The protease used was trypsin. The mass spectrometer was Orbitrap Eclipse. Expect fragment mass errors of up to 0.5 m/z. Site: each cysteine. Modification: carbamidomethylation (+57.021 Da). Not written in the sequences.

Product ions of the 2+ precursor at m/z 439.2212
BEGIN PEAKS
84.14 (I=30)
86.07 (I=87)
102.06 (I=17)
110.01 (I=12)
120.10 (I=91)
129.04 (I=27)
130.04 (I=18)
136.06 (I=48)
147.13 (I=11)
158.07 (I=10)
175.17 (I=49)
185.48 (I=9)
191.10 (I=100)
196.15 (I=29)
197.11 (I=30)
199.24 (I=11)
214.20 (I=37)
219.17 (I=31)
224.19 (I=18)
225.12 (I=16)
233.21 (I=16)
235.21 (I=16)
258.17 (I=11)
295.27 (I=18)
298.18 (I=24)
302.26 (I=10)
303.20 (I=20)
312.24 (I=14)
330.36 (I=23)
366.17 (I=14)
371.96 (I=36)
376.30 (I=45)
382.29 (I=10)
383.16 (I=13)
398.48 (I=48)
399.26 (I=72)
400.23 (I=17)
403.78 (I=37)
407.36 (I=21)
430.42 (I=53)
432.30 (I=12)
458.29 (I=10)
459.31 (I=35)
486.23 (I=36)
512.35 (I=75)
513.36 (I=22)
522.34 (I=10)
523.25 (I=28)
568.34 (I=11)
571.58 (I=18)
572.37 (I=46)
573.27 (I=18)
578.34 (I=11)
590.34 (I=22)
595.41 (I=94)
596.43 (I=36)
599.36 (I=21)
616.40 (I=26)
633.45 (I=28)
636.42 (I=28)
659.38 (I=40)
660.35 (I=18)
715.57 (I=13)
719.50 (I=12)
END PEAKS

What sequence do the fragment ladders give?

The precursor sits at m/z 439.2212 with charge 2+, so the neutral mass is 876.428 Da.

The y series is read from the C-terminus and starts from water plus a proton (19.018):
y1 175.17: +156.15 = R
y2 312.24: +137.07 = H
y3 399.26: +87.02 = S
y4 512.35: +113.09 = L/I
y5 659.38: +147.03 = maybe F, or M(+15.99)
Difference between MH+ and the last y ion: 218.06 = a gap that may be A + F, or A + M(+15.99), or M + S (this step gives no order)

b series, N-terminal residue first, counted from a proton (1.007):
b2 219.17: +218.16 = a gap that may be A + F, or A + M(+15.99), or M + S (this step gives no order)
b3 366.17: +147.00 = maybe F, or M(+15.99)

Together the steps give <218.16><147.00>LSHR, with each open stretch written as its mass. Leu and Ile weigh the same, so both are written L.

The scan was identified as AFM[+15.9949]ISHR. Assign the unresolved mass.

218.16 = AF (calculated 218.106)
147.00 = M[+15.9949] (calculated 147.035)
The whole peptide comes to 876.428 Da, against 876.428 measured.

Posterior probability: 99%
Assignments:
  175.17 y1
  312.24 y2
  399.26 y3
  512.35 y4
  659.38 y5
  330.36 y5++
  403.78 y6++
  219.17 b2
  366.17 b3
  191.10 a2
  430.42 p-H2O++
  86.07 imm(L/I)
  110.01 imm(H)
  120.10 imm(F)
  400.23 y3 M+1
  513.36 y4 M+1
  660.35 y5 M+1